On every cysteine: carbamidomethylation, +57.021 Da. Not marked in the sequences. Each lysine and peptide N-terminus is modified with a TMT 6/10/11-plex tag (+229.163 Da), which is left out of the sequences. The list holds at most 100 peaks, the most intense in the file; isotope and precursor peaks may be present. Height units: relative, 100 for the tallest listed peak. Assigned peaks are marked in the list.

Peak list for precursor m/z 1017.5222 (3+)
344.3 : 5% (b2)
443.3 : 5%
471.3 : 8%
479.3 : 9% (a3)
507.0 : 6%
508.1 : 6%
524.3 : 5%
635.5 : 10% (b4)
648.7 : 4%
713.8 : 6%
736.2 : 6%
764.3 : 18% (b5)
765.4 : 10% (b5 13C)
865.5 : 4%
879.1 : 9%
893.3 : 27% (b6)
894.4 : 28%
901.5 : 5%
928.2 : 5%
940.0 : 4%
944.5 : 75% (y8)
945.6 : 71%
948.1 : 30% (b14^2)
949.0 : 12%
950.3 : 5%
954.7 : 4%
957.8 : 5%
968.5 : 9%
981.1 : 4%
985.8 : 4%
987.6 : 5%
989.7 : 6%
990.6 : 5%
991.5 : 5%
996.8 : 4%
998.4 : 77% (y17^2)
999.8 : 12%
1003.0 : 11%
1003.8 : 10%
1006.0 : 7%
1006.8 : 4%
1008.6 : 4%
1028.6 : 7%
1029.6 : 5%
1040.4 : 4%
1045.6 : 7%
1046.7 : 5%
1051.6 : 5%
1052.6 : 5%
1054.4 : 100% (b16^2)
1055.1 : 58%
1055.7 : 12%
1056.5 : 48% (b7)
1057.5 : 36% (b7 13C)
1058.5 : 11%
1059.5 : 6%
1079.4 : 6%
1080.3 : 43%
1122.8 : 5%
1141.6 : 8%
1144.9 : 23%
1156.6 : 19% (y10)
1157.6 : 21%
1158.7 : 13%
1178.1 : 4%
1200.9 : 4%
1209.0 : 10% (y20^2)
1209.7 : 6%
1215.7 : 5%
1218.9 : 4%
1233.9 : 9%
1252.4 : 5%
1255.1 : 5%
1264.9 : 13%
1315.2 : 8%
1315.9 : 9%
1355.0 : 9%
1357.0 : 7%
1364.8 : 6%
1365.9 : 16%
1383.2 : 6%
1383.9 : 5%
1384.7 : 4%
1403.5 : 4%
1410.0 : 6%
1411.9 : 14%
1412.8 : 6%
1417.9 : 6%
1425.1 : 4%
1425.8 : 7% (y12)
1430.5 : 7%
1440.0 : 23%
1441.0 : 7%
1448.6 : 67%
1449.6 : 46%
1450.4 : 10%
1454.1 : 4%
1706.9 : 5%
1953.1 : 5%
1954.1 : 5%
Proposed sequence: GGYQEEYPPLYVLRPDGSTLYTFR (high, 90%)
Elemental formula: C139[13C]4H209N32[15N]O41 | Calculated monoisotopic mass: 3049.5388 Da | Intensity explained: 35% | Bonds covered: 8 of 23 | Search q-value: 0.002

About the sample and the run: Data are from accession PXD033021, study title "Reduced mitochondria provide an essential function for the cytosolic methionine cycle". The sample was sourced from Paratrimastix pyriformis. Digest: trypsin. For these measurements the instrument was Orbitrap Fusion and fragmentation was done by CID. Fragment m/z values are accurate only to about 0.5.